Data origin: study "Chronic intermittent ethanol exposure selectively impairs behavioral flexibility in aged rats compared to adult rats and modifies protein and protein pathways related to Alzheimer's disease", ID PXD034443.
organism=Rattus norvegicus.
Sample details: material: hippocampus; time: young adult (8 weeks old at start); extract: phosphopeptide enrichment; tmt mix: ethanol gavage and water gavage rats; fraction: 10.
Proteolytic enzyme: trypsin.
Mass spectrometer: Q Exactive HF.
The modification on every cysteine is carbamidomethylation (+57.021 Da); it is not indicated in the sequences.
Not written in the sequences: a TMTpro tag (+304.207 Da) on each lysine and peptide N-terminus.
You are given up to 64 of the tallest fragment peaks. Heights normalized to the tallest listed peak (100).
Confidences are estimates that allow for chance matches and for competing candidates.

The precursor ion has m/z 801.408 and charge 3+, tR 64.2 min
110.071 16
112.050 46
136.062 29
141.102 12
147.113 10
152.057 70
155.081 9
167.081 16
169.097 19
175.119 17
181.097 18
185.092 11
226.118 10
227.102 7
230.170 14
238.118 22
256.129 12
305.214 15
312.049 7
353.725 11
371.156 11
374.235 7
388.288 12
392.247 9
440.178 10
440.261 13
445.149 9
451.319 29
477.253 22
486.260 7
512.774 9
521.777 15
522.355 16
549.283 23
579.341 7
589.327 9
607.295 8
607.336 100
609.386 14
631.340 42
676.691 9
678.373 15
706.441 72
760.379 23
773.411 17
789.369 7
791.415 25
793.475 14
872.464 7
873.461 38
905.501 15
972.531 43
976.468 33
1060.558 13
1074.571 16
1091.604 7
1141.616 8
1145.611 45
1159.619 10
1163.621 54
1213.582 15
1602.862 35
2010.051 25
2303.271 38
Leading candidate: SSQPSPT(ph)AVPASDSPSAK
Confidence: possible
Next best: SSQPS(ph)PTAVPASDSPSAK - possible; SSQPSPTAVPAS(ph)DSPSAK - unlikely
Species: Rattus norvegicus | Neutral mass: 2401.202 Da
Peaks accounted for (first sequence):
110.071 16 unassigned
112.050 46 unassigned
136.062 29 unassigned
141.102 12 unassigned
147.113 10 unassigned
152.057 70 unassigned
155.081 9 unassigned
167.081 16 unassigned
169.097 19 unassigned
175.119 17 unassigned
181.097 18 unassigned
185.092 11 unassigned
226.118 10 unassigned
227.102 7 unassigned
230.170 14 unassigned
238.118 22 int PAS-H2O
256.129 12 int PAS
305.214 15 cleaved tag
312.049 7 unassigned
353.725 11 y4^2+
371.156 11 int PASD
374.235 7 unassigned
388.288 12 unassigned
392.247 9 b1
440.178 10 unassigned
440.261 13 unassigned
445.149 9 unassigned
451.319 29 y1
477.253 22 unassigned
486.260 7 unassigned
512.774 9 unassigned
521.777 15 unassigned
522.355 16 y2
549.283 23 unassigned
579.341 7 a3
589.327 9 b3-H2O
607.295 8 unassigned
607.336 100 b3
609.386 14 y3
631.340 42 unassigned
676.691 9 unassigned
678.373 15 unassigned
706.441 72 y4
760.379 23 unassigned
773.411 17 b5-H2O
789.369 7 unassigned
791.415 25 b5
793.475 14 y5
872.464 7 unassigned
873.461 38 unassigned
905.501 15 unassigned
972.531 43 unassigned
976.468 33 unassigned
1060.558 13 unassigned
1074.571 16 unassigned
1091.604 7 unassigned
1141.616 8 b9-H3PO4
1145.611 45 y9-H2O
1159.619 10 unassigned
1163.621 54 y9
1213.582 15 unassigned
1602.862 35 unassigned
2010.051 25 unassigned
2303.271 38 unassigned